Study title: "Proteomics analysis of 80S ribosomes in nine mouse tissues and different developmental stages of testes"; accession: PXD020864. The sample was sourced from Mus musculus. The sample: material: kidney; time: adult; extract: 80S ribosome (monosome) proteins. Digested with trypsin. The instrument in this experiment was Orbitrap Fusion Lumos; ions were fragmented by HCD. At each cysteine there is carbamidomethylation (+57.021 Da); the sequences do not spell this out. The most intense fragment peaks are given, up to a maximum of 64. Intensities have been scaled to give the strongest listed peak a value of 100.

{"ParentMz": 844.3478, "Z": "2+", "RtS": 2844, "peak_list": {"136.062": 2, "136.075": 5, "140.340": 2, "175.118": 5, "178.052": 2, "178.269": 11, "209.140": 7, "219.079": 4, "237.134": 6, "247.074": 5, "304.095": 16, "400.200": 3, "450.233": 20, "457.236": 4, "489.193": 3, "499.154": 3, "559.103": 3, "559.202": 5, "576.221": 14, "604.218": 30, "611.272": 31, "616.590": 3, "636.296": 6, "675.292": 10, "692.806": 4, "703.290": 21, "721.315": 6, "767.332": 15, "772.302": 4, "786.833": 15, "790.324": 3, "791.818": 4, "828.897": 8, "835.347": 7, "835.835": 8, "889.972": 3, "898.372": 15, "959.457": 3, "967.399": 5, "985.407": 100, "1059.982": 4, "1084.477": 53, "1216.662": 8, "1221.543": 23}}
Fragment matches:
y1+ 175.118
y4+ 450.233
y6+ 636.296
y7+ 767.332
y8+ 898.372
y9+ 985.407
y10+ 1084.477
y11+ 1221.543
y11++ 611.272
y12++ 692.806
y13++ 721.315
y14++ 786.833
b2+ 247.074
b3+ 304.095
b5+ 604.218
b6+ 703.290
b7+ 790.324
y9-H2O+ 967.399
b7-H2O+ 772.302
a2+ 219.079
a5+ 576.221
a6+ 675.292
p-H2O++ 835.347
p-NH3++ 835.835
HV-CO internal 209.140
HV internal 237.134
YHV internal 400.200
MGYH internal 489.193
imm Y 136.075
Top hit: DMGYHVSMMADSTSR
Match probability: 0.99
Formula: C67H106N20O25S3
Monoisotopic mass: 1686.6800 Da
Mass error: +0.6 ppm
Explained intensity: 87%
Cleavages seen: 11 of 14
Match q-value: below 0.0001
Protein match: V-type proton ATPase catalytic subunit A (Atp6v1a, P50516)
Organism: Mus musculus
Order not shown by the fragments: A10-D11, S12-S14